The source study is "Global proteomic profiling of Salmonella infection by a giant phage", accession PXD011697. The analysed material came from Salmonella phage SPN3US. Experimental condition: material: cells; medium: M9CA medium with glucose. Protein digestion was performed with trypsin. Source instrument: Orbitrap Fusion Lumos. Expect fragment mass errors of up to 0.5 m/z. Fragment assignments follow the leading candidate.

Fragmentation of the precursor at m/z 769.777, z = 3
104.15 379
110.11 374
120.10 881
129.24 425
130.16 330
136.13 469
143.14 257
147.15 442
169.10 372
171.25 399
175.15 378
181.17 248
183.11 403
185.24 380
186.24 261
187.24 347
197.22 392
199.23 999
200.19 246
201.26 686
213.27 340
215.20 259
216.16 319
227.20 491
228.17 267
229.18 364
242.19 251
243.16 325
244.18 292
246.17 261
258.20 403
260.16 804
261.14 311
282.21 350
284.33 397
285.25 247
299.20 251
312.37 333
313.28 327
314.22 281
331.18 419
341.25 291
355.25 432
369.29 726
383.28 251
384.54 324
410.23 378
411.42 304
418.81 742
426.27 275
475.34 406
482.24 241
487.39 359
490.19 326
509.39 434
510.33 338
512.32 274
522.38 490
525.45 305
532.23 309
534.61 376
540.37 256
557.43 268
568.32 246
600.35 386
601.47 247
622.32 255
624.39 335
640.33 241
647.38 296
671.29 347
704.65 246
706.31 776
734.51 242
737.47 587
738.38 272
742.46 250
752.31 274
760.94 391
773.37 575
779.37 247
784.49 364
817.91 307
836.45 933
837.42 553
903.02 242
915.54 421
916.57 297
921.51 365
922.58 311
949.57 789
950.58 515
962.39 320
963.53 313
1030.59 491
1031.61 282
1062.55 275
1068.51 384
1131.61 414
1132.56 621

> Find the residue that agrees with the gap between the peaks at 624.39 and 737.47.
The gap is 113.08, which matches leucine or isoleucine (L/I), residue mass 113.08.

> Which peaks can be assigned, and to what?
147.15: y1 +K, 260.16: y2 +I, 487.39: y4 +QV, 600.35: y5 +L, 915.54: y8 +FPA, 1030.59: y9 +D, 143.14: b3^2 +GAR, 624.39: b6 +PQN, 737.47: b7 +L, 369.29: b7^2, 836.45: b8 +V, 418.81: b8^2, 949.57: b9 +L, 475.34: b9^2, 1062.55: b10 +L, 242.19: y2-H2O, 341.25: y3-H2O, 120.10: imm. F, 738.38: b7+i, 837.42: b8+i, 916.57: y8+i, 950.58: b9+i, 1031.61: y9+i

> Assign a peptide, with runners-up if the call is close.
{"GARPQNLVLLSQDFPALQVIK": "very high"}

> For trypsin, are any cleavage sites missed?
No missed sites.

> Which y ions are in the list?
y1, y2, y4, y5, y8 and y9.

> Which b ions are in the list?
b3, b6, b7, b8, b9 and b10.

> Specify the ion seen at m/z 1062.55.
It is b10 at m/z 1062.55: the first 10 residues (GARPQNLVLL), charge 1+.